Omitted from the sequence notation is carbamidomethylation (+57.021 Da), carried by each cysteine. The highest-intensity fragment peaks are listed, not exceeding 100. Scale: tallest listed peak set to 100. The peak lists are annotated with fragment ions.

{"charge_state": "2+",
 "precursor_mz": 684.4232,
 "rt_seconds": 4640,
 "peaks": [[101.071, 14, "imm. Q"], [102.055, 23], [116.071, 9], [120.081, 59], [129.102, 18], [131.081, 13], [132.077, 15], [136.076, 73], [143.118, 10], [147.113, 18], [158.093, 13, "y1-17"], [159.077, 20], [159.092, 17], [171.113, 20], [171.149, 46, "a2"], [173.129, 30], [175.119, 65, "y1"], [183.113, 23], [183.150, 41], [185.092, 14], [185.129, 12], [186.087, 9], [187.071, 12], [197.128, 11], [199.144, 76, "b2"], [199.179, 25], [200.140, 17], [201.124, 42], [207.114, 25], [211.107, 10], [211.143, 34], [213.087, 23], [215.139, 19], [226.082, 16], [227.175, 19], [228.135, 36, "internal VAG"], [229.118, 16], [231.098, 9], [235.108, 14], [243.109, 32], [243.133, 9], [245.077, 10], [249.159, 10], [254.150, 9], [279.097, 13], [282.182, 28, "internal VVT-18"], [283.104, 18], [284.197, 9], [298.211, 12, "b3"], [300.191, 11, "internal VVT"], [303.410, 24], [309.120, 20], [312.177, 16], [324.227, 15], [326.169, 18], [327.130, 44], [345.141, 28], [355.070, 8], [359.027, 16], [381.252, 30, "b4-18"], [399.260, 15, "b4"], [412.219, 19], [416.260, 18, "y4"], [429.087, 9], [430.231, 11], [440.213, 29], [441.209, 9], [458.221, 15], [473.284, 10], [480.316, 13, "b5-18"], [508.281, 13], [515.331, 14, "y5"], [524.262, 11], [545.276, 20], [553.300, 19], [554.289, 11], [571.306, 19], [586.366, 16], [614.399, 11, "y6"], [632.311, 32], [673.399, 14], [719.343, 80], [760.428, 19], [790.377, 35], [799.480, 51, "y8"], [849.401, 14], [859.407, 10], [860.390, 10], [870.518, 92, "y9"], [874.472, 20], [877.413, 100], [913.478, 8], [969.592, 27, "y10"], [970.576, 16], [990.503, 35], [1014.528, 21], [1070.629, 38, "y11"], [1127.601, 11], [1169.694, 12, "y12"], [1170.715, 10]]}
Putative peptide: VVVTVAGQVVGLAR
Posterior probability: 0.99
Lower-ranked matches: none found
Chemical formula: C61H110N18O17
Mass error: +1.6 ppm
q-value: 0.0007
Neutral mass: 1366.832 Da
Order not fixed by the main ion series: G7-Q8, G11-A13
Another precursor seems to contribute: ETNLLYDPLLSASSNQQR [z=3] - 231.098 b2, 345.141 b3, 458.221 b4, 545.276 y4, 571.306 b5, 632.311 y5, 719.343 y6, 790.377 y7, 849.401 b7, 877.413 y8, 990.503 y9

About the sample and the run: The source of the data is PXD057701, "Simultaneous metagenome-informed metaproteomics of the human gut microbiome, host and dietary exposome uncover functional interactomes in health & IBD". Species in the dataset: Homo sapiens and Mus musculus. Digestion enzyme: trypsin. Precursor fragmentation: HCD.